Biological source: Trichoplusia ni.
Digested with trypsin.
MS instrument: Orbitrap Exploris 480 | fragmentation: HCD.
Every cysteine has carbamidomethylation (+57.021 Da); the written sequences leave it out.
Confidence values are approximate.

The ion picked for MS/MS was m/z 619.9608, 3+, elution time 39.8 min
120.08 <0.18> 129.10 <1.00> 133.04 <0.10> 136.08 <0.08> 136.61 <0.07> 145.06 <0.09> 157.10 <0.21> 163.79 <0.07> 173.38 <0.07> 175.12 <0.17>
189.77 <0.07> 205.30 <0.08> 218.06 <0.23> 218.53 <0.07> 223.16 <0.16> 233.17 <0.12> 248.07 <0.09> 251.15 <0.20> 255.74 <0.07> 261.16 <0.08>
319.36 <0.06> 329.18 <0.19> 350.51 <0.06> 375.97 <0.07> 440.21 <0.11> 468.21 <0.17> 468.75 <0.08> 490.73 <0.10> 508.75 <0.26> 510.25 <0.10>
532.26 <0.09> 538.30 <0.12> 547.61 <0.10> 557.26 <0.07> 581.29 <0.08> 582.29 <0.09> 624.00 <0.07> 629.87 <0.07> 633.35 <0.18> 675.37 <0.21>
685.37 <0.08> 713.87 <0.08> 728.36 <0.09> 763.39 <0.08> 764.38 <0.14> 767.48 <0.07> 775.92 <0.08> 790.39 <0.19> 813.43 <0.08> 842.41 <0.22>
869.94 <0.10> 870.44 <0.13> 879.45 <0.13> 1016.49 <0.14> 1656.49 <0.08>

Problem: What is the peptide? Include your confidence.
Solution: GCLHLFNPEDHTYVR
ID confidence: 99%

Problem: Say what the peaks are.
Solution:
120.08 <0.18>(immonium F) 129.10 <1.00>(none) 133.04 <0.10>(immonium C(cam)) 136.08 <0.08>(immonium Y) 136.61 <0.07>(none) 145.06 <0.09>(none) 157.10 <0.21>(none) 163.79 <0.07>(none) 173.38 <0.07>(none) 175.12 <0.17>(y1)
189.77 <0.07>(none) 205.30 <0.08>(none) 218.06 <0.23>(b2) 218.53 <0.07>(none) 223.16 <0.16>(none) 233.17 <0.12>(none) 248.07 <0.09>(none) 251.15 <0.20>(none) 255.74 <0.07>(none) 261.16 <0.08>(none)
319.36 <0.06>(none) 329.18 <0.19>(y5-H2O^2+) 350.51 <0.06>(none) 375.97 <0.07>(none) 440.21 <0.11>(a4) 468.21 <0.17>(b4) 468.75 <0.08>(none) 490.73 <0.10>(none) 508.75 <0.26>(y8^2+) 510.25 <0.10>(none)
532.26 <0.09>(none) 538.30 <0.12>(y4) 547.61 <0.10>(y13^3+) 557.26 <0.07>(y9-NH3^2+) 581.29 <0.08>(b5) 582.29 <0.09>(none) 624.00 <0.07>(none) 629.87 <0.07>(none) 633.35 <0.18>(none) 675.37 <0.21>(y5)
685.37 <0.08>(none) 713.87 <0.08>(none) 728.36 <0.09>(b6) 763.39 <0.08>(none) 764.38 <0.14>(y12^2+) 767.48 <0.07>(none) 775.92 <0.08>(none) 790.39 <0.19>(y6) 813.43 <0.08>(none) 842.41 <0.22>(b7)
869.94 <0.10>(none) 870.44 <0.13>(none) 879.45 <0.13>(none) 1016.49 <0.14>(y8) 1656.49 <0.08>(none)